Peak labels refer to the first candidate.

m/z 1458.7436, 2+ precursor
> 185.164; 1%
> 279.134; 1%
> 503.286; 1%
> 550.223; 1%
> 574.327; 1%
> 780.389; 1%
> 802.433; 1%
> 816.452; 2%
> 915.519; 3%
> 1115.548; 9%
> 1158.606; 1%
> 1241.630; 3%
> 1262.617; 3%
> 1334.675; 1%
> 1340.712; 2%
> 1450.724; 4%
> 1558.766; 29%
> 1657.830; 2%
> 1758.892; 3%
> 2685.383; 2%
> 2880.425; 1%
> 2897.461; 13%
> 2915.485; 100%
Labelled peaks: y13 1558.766; y9 1115.548; y10 1262.617; b8 915.519; y15 1758.892; y14 1657.830; b7 816.452; b12-H2O 1340.712; b10 1158.606; b4 503.286; y6 780.389
Peptide: ILEFLAEVNETVPQAFPTHYEEALR
Chance of being right: 90%
Modifications: none
Theoretical neutral mass: 2915.4705 Da
Precursor mass error: +0.7 ppm
Share of listed intensity explained: 30%
Bonds covered: 9 of 24
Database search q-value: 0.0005
Precursor neutral mass: 2915.473 Da
Residues whose order the peaks leave open: I1-F4, L5-E7, N9-E10, P13-A15, P17-H19, Y20-R25

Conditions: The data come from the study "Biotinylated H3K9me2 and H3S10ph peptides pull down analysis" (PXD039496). Source species: Mus musculus. The sample: strain: EGFP-SSC cell line; material: spermatogonial stem cell lysate; time: 48 h differentiation co-culture; extract: biotin-streptavidin peptide pull-down, on-bead digest. Enzyme: trypsin. The measurements were made on Orbitrap Fusion Lumos. Fragments with a clear isotope pattern were recalculated as singly charged ions.